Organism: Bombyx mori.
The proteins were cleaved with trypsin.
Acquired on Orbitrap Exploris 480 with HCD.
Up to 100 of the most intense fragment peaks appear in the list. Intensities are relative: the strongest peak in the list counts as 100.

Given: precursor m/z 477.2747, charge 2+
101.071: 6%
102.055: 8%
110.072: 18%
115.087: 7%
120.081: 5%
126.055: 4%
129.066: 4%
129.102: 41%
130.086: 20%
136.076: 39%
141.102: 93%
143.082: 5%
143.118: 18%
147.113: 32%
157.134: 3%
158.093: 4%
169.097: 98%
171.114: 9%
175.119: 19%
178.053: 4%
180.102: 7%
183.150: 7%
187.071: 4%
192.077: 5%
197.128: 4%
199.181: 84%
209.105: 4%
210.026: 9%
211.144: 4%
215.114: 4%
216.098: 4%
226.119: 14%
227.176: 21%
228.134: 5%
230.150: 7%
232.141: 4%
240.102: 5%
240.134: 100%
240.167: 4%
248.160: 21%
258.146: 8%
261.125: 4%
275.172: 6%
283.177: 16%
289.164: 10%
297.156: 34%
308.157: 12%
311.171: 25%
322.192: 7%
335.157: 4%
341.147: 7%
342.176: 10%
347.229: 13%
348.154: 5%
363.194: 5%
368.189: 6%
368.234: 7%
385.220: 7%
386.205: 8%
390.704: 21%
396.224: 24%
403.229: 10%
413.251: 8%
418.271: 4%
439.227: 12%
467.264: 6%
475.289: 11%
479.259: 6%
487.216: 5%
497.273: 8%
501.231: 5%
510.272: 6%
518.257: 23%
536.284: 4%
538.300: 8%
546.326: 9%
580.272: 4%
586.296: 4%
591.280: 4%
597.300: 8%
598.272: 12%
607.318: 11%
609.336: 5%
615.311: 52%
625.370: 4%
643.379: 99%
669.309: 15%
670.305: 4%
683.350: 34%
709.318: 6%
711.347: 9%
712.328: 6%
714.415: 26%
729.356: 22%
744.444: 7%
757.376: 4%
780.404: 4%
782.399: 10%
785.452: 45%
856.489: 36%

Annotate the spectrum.
internal-AG-CO at 101.071, internal-AA-CO at 115.087, internal-AG at 129.066, y1-H2O at 129.102, y1-NH3 at 130.086, a2 at 141.102, internal-AA at 143.082, internal-AV-CO at 143.118, y1 at 147.113, b2 at 169.097, internal-AV at 171.114, internal-PAG at 226.119, internal-GAV at 228.134, y2-H2O at 230.150, b3 at 240.134, y2 at 248.160, a4 at 283.177, internal-APAG at 297.156, b4 at 311.171, y7(2+) at 322.192, y3 at 347.229, internal-PAGAV at 396.224, y4 at 418.271, y5 at 475.289, b6 at 479.259, internal-PAGAVT at 497.273, b7 at 536.284, y6 at 546.326, b8 at 607.318, y7-H2O at 625.370, y7 at 643.379, y8 at 714.415, y9 at 785.452, y10 at 856.489

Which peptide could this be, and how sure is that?
PAAAPAGAVTK (99%)

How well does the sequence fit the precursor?
The m/z calculates to 477.2744, so the error is +0.7 ppm.

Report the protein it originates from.
Large ribosomal subunit protein eL6 (A0A8R2C754), residues 12 to 22.

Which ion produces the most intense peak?
m/z 240.134 is due to b3, that is, the first 3 residues (PAA), charge 1+.

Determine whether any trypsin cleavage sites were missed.
Missed cleavages: none.